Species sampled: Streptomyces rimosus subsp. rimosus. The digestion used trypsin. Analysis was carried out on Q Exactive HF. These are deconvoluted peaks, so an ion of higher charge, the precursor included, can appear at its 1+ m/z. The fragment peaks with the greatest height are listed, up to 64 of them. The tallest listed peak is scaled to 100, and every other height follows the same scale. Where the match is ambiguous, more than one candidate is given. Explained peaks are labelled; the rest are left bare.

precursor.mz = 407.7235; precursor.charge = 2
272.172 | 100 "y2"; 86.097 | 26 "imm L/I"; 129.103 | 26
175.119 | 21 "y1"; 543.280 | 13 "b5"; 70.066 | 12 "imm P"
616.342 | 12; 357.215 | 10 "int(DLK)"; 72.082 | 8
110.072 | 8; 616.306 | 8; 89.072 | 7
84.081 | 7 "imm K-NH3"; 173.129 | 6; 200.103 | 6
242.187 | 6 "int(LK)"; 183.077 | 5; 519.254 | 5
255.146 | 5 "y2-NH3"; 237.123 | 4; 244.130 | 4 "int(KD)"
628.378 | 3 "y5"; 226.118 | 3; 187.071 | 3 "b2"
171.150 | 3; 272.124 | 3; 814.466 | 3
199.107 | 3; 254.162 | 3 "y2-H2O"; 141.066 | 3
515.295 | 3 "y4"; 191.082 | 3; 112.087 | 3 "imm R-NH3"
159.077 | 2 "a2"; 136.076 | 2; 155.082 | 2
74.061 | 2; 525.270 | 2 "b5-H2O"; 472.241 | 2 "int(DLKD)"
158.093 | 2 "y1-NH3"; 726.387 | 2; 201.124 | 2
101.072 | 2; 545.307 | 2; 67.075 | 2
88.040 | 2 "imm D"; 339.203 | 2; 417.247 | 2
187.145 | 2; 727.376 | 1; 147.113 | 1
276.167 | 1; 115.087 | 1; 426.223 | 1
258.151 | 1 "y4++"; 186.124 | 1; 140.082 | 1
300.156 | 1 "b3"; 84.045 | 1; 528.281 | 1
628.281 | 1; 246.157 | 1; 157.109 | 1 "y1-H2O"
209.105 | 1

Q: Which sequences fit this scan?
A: ADLKDPR
ID confidence: 85%